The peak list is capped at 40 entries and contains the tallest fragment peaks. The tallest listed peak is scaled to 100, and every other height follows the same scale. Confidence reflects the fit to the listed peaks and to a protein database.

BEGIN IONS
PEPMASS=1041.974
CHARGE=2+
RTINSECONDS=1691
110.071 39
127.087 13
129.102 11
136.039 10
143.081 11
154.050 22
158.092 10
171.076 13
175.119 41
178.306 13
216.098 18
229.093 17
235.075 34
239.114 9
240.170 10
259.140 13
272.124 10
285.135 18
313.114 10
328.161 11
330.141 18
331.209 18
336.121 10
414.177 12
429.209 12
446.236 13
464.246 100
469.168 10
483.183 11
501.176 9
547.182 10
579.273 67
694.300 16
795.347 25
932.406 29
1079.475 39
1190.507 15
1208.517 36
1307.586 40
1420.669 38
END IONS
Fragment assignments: immonium H (110.071) | y1-NH3 (158.092) | b2-CH4SO (171.076) | y1 (175.119) | internal TN (216.098) | internal NN (229.093) | b2 (235.075) | internal HT (239.114) | y2-NH3 (259.140) | b3-CH4SO (272.124) | internal FH (285.135) | internal NNV (328.161) | internal TNN (330.141) | b3 (336.121) | internal EFH (414.177) | internal TNNV (429.209) | y4-H2O (446.236) | y4 (464.246) | internal HTDD (469.168) | b5-NH3 (547.182) | y5 (579.273) | y6 (694.300) | y7 (795.347) | y8 (932.406) | y9 (1079.475) | y10-H2O (1190.507) | y10 (1208.517) | y11 (1307.586) | y12 (1420.669)
Peptide call: SM(ox)TNNVLVEFHTDDSTTR (very high)
Mods: oxidation on M2; Molecular formula: C85H135N25O34S; Calculated mass: 2081.9324 Da; Bonds covered: 12 of 17; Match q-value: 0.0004; Source protein: Cubilin (O3P69_001286, A0AAW0URK2); Protein positions: 3538-3555; Species: Scylla paramamosain; Observed mass: 2081.933 Da

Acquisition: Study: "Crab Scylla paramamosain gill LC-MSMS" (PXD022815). Biological source: Scylla paramamosain. Cleaved with trypsin. Mass spectrometer: Orbitrap Fusion Lumos. Fragmentation method: HCD.